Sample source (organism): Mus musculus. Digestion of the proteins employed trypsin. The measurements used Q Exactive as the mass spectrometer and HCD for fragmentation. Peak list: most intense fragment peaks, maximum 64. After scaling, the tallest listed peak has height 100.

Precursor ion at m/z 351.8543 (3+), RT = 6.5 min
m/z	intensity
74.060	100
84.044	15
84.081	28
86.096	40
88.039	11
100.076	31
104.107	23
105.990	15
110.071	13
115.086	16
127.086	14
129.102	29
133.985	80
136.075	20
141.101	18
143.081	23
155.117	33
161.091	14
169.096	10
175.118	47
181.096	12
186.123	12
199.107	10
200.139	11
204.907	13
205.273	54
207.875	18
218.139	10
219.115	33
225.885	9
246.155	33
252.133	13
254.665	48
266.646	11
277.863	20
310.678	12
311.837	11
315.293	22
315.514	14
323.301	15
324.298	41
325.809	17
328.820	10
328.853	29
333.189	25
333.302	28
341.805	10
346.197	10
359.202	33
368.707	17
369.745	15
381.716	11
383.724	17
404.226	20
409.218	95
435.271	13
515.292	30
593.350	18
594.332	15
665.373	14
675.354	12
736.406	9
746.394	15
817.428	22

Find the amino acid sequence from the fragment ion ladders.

Neutral mass 1052.541 Da (precursor m/z 351.8543, 3+).

Series: y; read from: C-terminus; start: water plus a proton (19.018):
y1 175.118: +156.100 = R
y2 246.155: +71.037 = A
y3 409.218: +163.063 = Y
y4 594.332: +185.114 = K(+57.02)
y5 665.373: +71.041 = A
y6 736.406: +71.033 = A
Mass difference, last y ion to MH+: 317.14 = an unresolved gap

Combined: [gap 317.14]AAK[+57.0215]YAR. These steps give only the mass of each gap.

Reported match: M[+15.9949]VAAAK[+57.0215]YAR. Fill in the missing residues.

M[+15.9949]VA accounts for the 317.14 gap (calc. 317.141).
Peptide mass: 1052.544 Da (calculated).

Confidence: 0.90
Labelled peaks: 175.118 is y_1, 246.155 is y_2, 409.218 is y_3, 594.332 is y_4, 665.373 is y_5, 333.189 is y_5++, 736.406 is y_6, 368.707 is y_6++, 404.226 is y_7++, 219.115 is a_2, 136.075 is imm Y